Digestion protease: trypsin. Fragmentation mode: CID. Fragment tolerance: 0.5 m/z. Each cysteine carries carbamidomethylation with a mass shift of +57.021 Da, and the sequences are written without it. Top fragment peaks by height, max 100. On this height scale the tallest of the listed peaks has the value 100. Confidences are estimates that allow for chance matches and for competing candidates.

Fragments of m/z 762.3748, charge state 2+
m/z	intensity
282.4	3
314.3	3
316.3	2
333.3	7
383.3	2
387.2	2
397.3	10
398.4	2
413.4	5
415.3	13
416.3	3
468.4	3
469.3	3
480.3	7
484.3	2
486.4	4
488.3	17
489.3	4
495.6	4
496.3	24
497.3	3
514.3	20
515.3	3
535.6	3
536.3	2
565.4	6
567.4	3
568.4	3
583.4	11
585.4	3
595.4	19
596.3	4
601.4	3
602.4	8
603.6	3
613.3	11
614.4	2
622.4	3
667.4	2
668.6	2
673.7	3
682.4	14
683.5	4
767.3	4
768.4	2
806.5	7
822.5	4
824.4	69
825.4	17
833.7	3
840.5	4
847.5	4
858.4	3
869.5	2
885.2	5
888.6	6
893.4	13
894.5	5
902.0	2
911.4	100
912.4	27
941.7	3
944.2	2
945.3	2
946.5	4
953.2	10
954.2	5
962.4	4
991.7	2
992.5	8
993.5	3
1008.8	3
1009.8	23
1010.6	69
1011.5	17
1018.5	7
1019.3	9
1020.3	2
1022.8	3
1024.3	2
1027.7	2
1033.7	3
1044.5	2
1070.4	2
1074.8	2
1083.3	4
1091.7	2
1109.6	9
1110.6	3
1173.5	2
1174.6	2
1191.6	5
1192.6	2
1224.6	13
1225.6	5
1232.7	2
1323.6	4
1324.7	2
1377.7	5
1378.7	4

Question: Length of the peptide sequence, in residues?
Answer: The peptide is 14 residues long.

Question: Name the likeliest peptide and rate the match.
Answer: VTVDVVSGTWM(ox)GEK [99%]

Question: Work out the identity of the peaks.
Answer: y8 911.4; y9 1010.6; y7 824.4; y8+i 912.4; b5-H2O 496.3; b5 514.3; b6-H2O 595.4; y7+i 825.4; y9+i 1011.5; b7-H2O 682.4; y8-H2O 893.4; b4 415.3; y11 1224.6; b6 or y11^2 613.3; b4-H2O 397.3; y10 1109.6; y9-H2O 992.5; y4 480.3; y3 333.3; y7-H2O 806.5; b13 1377.7; y11+i 1225.6; b11 1191.6; b9-H2O 840.5; y6 767.3; b13+i 1378.7; b6-H2O+i 596.3; y12 1323.6; b7-H2O+i 683.5; b5-H2O+i 497.3; b5+i 515.3; b4+i 416.3; y10+i 1110.6; a6 585.4; b9 858.4; b10 1044.5; y3-NH3 316.3; b11-H2O 1173.5; a4 387.2; b4-H2O+i 398.4; y6+i 768.4; b11+i 1192.6; y12+i 1324.7

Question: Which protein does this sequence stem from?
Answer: Putative pirin-related protein (Bd0309, Q6MQZ2, Bdellovibrio bacteriovorus), residues 149 to 162.

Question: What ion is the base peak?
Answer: Identity of m/z 911.4: y8 - the last 8 residues (SGTWMGEK), charge 1+.